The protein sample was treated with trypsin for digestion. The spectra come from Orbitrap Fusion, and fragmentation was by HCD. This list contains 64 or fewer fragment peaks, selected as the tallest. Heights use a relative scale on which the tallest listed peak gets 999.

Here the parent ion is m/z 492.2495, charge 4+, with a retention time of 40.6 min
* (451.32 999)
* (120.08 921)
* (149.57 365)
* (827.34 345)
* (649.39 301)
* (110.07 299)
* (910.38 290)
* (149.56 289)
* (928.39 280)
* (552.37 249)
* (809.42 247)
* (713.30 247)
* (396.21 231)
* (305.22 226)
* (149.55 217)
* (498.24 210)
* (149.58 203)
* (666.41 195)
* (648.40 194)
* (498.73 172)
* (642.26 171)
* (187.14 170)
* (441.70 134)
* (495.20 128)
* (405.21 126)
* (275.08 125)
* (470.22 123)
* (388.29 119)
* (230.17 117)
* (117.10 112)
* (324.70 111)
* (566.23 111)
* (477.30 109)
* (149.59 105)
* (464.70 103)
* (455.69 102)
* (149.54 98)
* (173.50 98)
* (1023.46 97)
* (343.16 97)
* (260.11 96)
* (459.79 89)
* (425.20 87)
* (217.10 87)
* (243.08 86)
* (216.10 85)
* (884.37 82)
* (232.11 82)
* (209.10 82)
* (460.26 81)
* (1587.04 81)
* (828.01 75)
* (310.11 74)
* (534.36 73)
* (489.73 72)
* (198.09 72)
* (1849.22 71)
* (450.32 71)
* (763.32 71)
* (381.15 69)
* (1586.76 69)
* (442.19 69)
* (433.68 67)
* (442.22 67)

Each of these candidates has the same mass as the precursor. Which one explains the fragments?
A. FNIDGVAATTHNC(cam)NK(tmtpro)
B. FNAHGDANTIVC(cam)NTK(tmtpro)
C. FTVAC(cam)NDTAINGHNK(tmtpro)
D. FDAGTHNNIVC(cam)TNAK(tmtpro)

B - FNAHGDANTIVC(cam)NTK(tmtpro).

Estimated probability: 0.99
Ions assigned:
110.07: imm H
120.08: imm F
198.09: internal-NT-H2O
209.10: internal-AH
216.10: internal-NT
232.11: internal-VC(cam)-CO
260.11: internal-VC(cam)
275.08: internal-C(cam)N
305.22: whole tag
310.11: internal-HGD
324.70: y(3)-H2O^2+
381.15: internal-AHGD
405.21: y(4)-NH3^2+
442.22: a(4)
451.32: y(1)
455.69: b(9)-H2O^2+
464.70: b(9)^2+
470.22: b(4)
534.36: y(2)-H2O
552.37: y(2)
642.26: b(6)
648.40: y(3)-H2O
649.39: y(3)-NH3
666.41: y(3)
713.30: b(7)
809.42: y(4)-NH3
827.34: b(8)
910.38: b(9)-H2O
928.39: b(9)
1023.46: b(10)-H2O